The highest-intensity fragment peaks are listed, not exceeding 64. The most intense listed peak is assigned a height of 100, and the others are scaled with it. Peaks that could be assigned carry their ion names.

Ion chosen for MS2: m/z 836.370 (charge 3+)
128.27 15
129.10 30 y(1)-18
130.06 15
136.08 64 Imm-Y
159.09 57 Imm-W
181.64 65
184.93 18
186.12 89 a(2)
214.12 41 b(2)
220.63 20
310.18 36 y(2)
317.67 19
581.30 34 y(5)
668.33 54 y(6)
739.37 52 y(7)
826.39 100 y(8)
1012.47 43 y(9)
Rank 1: NVDGYSPIYNENEWSASGDVYK
Estimated confidence: probable, 90%
Next best: -
Modifications: none
Elemental formula: C111H155N27O40
Calculated monoisotopic mass: 2506.0925 Da
Matched intensity: 80%
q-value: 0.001
Protein match: Photosystem II 10 kDa polypeptide, chloroplastic (PSBR, P27202)
Species: Arabidopsis thaliana
Neutral mass: 2506.088 Da
Residues the ladder does not order: N1-V2, D3-E13, G18-V20, Y21-K22

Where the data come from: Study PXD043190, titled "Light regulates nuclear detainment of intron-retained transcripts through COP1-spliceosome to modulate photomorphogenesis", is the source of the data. The sample under study is from Arabidopsis thaliana. Conditions of this sample: genotype: DCS2 overexpression (YFP tag); treatment: immunoprecipitation bait DCS2 (YFP tag). The protease here was trypsin. Measured on Orbitrap Fusion (HCD).